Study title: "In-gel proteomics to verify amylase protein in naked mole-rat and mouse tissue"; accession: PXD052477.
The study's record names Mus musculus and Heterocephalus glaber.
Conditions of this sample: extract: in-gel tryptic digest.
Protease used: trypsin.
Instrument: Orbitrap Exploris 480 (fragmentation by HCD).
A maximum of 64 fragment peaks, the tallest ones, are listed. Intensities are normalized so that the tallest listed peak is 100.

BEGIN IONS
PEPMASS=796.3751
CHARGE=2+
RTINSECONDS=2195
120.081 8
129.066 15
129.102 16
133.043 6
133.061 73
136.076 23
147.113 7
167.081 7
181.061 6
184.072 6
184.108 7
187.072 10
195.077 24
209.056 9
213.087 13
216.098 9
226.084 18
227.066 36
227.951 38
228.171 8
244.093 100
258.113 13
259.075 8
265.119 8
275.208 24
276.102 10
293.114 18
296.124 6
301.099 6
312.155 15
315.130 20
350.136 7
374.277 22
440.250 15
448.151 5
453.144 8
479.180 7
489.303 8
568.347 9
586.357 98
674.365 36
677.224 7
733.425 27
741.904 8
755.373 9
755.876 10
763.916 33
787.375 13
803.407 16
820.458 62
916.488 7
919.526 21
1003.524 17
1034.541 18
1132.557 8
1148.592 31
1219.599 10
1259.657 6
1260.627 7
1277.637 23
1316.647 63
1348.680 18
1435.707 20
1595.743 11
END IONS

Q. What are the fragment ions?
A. 674.365 [y6]; 803.407 [y7]; 916.488 [y8]; 1003.524 [y9]; 1132.557 [y10]; 1219.599 [y11]; 1316.647 [y12]; 276.102 [b2]; 259.075 [b2-NH3]; 787.375 [prec-H2O++]; 120.081 [imm. F]

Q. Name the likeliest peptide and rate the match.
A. {"QM(ox)PSESLEPAFSPR": "99%"}
Another precursor seems to contribute: DQAGEYEC(cam)SAENDVSFPDVKK, 3+, precursor 796.68. Ions: 147.113 [y1]; 244.093 [b2]; 275.208 [y2]; 315.130 [b3]; 374.277 [y3]; 489.303 [y4]; 586.357 [y5]; 733.425 [y6]; 820.458 [y7]; 919.526 [y8]; 1148.592 [y10]; 1277.637 [y11]; 1348.680 [y12]; 1435.707 [y13]; 1595.743 [y14]